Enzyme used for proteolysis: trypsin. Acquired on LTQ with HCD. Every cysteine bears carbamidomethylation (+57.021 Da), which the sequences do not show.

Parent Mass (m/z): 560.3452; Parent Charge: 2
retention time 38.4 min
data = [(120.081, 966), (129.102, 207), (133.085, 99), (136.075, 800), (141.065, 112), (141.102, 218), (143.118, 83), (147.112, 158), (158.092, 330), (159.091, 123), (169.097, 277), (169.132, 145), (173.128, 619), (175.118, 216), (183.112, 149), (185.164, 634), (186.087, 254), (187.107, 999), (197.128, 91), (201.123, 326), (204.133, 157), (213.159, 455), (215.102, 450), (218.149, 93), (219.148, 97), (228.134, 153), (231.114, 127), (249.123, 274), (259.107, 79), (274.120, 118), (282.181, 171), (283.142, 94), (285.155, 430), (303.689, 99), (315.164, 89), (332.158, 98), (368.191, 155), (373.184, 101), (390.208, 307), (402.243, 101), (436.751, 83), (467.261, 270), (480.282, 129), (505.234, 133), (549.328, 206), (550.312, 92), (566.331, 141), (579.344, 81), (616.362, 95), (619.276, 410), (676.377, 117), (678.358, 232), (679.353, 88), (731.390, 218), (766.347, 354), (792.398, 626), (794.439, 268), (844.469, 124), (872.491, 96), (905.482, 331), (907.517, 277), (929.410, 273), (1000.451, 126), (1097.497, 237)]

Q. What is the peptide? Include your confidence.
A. VLLSQVYLGK [confident, 99%]

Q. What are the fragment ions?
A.
* 187.11 = y2-NH3
* 136.08 = immonium Y
* 185.16 = a2
* 213.16 = b2
* 907.52 = y8
* 794.44 = y7
* 129.10 = y1-H2O
* 147.11 = y1
* 204.13 = y2
* 480.28 = y4
* 315.16 = int(SQV)
* 579.34 = y5

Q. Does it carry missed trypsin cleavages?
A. No missed sites.